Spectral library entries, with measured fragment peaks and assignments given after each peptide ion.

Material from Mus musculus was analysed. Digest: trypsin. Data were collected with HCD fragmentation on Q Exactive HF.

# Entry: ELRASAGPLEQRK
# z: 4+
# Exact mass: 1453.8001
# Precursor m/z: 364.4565
# Ion m/z,Intensity,annotation
102.055,0.19,a1
110.072,0.46,
115.087,0.12,
120.081,0.22,
127.087,0.36,int(GP-CO)
129.102,0.62,y1-H2O
130.086,0.39,y1-NH3
136.076,0.25,
143.118,0.13,
147.113,0.58,y1
155.082,0.38,int(GP)
183.149,0.25,
197.129,0.14,
247.148,0.11,
256.152,0.15,
257.489,0.30,y6^3
261.145,0.17,
282.666,0.20,
337.204,0.29,y5^2
381.225,0.70,b3-H2O
385.730,1.00,y6^2
414.242,0.94,y7^2
424.273,0.22,
427.755,0.12,
431.273,0.36,y3
441.751,0.12,
443.241,0.11,
449.760,0.26,y8^2
452.261,0.42,b4-H2O
473.324,0.20,
476.262,0.15,
511.304,0.20,
513.779,0.12,
521.284,0.46,
539.293,0.69,b5-H2O
545.304,0.15,
560.317,0.71,y4
610.331,0.14,b6-H2O
630.432,0.12,
673.400,0.68,y5
Confidence in the match: firm, 99%